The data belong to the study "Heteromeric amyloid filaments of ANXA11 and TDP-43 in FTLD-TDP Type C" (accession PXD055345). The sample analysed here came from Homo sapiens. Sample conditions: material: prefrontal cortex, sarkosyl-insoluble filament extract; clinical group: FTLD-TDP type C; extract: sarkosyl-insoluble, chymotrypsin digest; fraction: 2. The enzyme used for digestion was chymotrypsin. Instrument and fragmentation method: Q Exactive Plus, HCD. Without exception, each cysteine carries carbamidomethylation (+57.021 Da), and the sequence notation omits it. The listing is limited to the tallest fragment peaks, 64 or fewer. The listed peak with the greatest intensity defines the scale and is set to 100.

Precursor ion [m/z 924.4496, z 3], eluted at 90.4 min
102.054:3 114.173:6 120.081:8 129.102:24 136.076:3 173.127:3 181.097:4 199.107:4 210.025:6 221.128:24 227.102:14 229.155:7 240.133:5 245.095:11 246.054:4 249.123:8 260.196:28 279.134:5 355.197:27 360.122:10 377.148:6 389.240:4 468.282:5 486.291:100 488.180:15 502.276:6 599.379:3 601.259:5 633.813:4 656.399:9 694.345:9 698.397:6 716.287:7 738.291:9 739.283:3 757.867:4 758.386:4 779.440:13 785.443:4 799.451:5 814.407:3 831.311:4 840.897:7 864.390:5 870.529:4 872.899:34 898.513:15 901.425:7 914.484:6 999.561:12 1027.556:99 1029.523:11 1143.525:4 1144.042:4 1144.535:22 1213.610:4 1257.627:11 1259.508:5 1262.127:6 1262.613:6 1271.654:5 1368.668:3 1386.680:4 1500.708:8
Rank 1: TFPRPVTVEPM[Oxidation]DQLDDEEGLPEKL
Reliability: 98%
PTMs: oxidation on M11; Chemical formula: C121H191N29O43S; Share of listed intensity explained: 78%; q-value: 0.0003; Protein: Non-POU domain-containing octamer-binding protein (NONO, Q15233); Residues: 217-240; Protein's organism: Homo sapiens; Termini: one end was not made by the enzyme; Stretches of unproven order: T1-F2, P5-V6, P10-M11, K23-L24
Ion assignments: {"imm. E": 102.054, "imm. F": 120.081, "int. EP-CO": 199.107, "a2": 221.128, "int. EP": 227.102, "int. PM[Oxidation]": 245.095, "b2": 249.123, "y2": 260.196, "int. PEK": 355.197, "int. PM[Oxidation]D": 360.122, "y3": 389.240, "y4-H2O": 468.282, "y4": 486.291, "int. PM[Oxidation]DQ": 488.180, "b4": 502.276, "y5": 599.379, "y6": 656.399, "b6": 698.397, "b13^2": 757.867, "y7": 785.443, "b7": 799.451, "b14^2": 814.407, "y15-CH4SO^2": 840.897, "y15-NH3^2": 864.390, "y15^2": 872.899, "b8": 898.513, "y8": 914.484, "a9": 999.561, "b9": 1027.556, "y9": 1029.523, "b20^2": 1143.525, "y10": 1144.535, "y21^2": 1213.610, "y11": 1257.627, "y22^2": 1262.127, "b11": 1271.654, "b12-H2O": 1368.668, "b12": 1386.680, "y13": 1500.708}